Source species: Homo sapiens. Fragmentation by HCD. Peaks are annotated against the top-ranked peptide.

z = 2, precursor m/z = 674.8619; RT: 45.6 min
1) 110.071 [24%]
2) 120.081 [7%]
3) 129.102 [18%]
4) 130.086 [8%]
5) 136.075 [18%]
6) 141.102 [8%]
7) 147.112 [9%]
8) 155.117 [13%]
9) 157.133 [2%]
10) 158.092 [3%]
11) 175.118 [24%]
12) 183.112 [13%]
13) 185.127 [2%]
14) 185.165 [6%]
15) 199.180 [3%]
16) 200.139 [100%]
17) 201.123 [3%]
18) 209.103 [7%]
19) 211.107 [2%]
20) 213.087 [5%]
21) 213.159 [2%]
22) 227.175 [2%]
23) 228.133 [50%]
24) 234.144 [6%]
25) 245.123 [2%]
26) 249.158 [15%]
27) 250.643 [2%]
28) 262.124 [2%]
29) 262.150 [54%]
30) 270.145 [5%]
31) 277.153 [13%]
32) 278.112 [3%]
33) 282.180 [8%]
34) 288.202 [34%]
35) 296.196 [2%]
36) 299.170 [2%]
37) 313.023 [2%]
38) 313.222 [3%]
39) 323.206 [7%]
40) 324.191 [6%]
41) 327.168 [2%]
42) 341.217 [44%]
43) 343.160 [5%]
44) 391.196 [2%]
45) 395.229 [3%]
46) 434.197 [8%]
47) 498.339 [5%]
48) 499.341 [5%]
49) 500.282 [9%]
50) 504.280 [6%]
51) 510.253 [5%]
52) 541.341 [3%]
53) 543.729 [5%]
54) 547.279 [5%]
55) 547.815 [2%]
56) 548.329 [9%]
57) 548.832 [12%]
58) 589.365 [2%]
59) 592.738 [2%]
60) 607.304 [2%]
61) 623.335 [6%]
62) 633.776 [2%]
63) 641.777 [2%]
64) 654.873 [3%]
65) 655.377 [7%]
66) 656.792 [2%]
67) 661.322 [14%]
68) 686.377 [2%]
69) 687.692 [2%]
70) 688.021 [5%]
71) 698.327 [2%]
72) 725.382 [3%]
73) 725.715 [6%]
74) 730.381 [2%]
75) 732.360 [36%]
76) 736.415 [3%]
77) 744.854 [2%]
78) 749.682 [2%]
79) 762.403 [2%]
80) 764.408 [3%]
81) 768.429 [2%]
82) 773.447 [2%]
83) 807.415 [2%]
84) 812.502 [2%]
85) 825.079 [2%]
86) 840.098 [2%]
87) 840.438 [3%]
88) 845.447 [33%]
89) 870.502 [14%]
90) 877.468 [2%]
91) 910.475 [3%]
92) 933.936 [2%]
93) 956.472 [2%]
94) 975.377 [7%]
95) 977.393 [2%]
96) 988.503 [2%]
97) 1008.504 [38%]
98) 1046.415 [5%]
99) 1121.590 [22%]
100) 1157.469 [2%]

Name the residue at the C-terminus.
Residue: arginine (R).

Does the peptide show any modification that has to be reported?
Modifications to report: none.

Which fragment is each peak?
y1+ 175.118, y2+ 262.150, y4+ 434.197, y5+ 547.279, y6+ 661.322, y7+ 732.360, y8+ 845.447, y9+ 1008.504, y10+ 1121.590, b2+ 228.133, b3+ 341.217, b4+ 504.280, y1-NH3+ 158.092, y2-NH3+ 245.123, b2-NH3+ 211.107, b3-H2O+ 323.206, b3-NH3+ 324.191, a2+ 200.139, a3+ 313.222, int IA-CO 157.133, int IA 185.127, int IL-CO 199.180, int IL 227.175, int LY-CO 249.158, int LY 277.153, int IAN 299.170, Imm-Y 136.075

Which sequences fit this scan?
{"NILYIANLGDSR": "confident"}